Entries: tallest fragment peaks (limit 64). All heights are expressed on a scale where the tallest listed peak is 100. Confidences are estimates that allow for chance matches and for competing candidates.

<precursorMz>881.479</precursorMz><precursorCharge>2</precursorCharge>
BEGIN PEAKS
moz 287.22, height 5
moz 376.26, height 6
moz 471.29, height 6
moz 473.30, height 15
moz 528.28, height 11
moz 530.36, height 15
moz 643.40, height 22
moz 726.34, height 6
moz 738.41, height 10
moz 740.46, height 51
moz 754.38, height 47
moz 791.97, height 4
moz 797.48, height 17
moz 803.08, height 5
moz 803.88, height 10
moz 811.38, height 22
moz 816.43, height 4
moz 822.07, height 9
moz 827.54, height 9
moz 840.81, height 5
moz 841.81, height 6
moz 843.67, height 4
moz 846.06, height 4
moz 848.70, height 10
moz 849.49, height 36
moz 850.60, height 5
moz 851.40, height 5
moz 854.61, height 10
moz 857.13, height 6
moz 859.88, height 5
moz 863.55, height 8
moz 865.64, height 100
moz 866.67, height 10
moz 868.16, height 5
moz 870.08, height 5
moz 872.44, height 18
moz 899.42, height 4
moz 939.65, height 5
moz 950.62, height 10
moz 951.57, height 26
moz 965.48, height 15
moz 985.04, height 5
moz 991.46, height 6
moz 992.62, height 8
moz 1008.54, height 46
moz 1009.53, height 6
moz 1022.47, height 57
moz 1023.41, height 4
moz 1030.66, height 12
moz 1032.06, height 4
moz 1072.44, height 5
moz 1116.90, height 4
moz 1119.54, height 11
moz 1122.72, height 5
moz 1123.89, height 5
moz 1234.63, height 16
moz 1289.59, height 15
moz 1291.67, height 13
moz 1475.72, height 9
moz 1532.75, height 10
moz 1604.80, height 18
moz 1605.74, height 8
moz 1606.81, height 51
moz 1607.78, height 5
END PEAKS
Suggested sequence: [TMT6plex]-ENC[Carbamidomethyl]GIC[Carbamidomethyl]RIGPK[TMT6plex]
P(correct): 85%
Mods: a TMT 6/10/11-plex tag on the N-terminus, carbamidomethylation on C3, carbamidomethylation on C6 and a TMT 6/10/11-plex tag on K11
Elemental formula: C68[13C]8H130N20[15N]2O21S2
Calculated mass: 1760.9431 Da
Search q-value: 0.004
Protein: RING finger and CHY zinc finger domain-containing protein 1 (RCHY1, Q96PM5)
Location: 103-113
Protein's organism: Homo sapiens
Peptide ends: one end was not made by the enzyme
Matched peaks:
  376.26 y1
  530.36 y3
  643.40 y4
  1119.54 b7
  473.30 y2 or b2
  1289.59 b9 or y9
  872.44 prec-H2O^2+

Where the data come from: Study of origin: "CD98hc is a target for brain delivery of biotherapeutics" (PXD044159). The sample was obtained from Homo sapiens. The sample was digested using trypsin. Tandem mass spectra were obtained on Orbitrap Fusion by means of CID fragmentation. Fragment masses are of low resolution, good to about 0.5 m/z.